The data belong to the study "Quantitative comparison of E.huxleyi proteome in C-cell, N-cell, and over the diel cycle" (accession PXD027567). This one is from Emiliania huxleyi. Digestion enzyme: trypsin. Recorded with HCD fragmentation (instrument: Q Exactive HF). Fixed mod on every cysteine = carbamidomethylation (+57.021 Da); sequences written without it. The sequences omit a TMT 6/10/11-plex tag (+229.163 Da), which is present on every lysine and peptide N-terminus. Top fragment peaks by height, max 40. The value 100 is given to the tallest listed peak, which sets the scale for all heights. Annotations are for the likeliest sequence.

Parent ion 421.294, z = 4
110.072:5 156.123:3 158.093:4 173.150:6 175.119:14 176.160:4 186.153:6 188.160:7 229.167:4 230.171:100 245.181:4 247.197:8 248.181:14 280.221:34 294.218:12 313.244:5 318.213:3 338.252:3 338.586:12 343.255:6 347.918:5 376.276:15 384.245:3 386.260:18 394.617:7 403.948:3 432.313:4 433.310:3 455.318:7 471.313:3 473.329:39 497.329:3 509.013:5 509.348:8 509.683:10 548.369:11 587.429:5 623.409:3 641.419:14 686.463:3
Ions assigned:
- 376.276: y(1)
- 473.329: y(2)
- 641.419: y(4)
- 548.369: y(6)²⁺
- 587.429: b(1)
- 294.218: b(1)²⁺
- 347.918: b(3)³⁺
- 403.948: b(5)³⁺
- 455.318: y(2)-H2O
- 623.409: y(4)-H2O
- 230.171: cleaved tag
Candidate sequences:
  KPKPAPK, 95%
Modifications: only the fixed ones
Neutral mass: 1681.147 Da
Residues whose order the peaks leave open: P2-K3, P4-A5